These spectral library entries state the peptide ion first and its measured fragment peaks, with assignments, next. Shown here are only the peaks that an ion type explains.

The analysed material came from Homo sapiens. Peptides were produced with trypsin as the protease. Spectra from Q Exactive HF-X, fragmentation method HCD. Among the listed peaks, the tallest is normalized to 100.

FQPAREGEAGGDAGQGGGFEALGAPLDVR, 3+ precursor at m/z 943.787
259.108 18 b2-NH3+
274.187 84 y2+
276.133 44 b2+
599.352 59 y5+
670.388 16 y6+
727.409 100 y7+
840.492 41 y8+
895.388 10 b19++
911.528 39 y9+
915.426 11 b8+
986.450 9 b9+
1040.571 28 y10+
1043.481 8 b10+
1197.513 7 b12-H2O+
1215.535 18 b12+
1244.647 10 y12+
1277.617 36 y27++
1286.560 9 b13+
1301.686 10 y13+
1343.573 9 b14+
1358.698 24 y14+
1471.651 10 b15+
Certainty: secure

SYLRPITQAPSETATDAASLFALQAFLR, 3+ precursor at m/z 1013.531
211.143 20 internal PI
233.164 19 internal LF-CO
261.158 22 internal LF
288.202 19 y2+
506.310 29 y4+
634.366 28 y5+
747.448 38 y6+
818.490 59 y7+
866.431 19 b16++
901.943 22 b17++
959.517 33 b8+
965.561 100 y8+
972.478 20 b19-NH3++
1030.562 77 b9+
1078.630 32 y9+
1165.680 59 y10+
1194.133 36 b23-H2O++
1343.677 19 b12+
1422.770 22 y13+
Certainty: probable

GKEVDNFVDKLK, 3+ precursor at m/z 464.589
102.055 8 imm(E)
120.081 100 imm(F)
129.102 95 y1-H2O+
130.086 16 y1-NH3+
147.112 29 y1+
186.122 13 b2+
260.197 13 y2+
388.288 9 y3+
503.318 30 y4+
539.296 5 y9++
602.386 23 y5+
626.279 7 b6-NH3+
643.303 10 b6+
790.369 7 b7+
Certainty: secure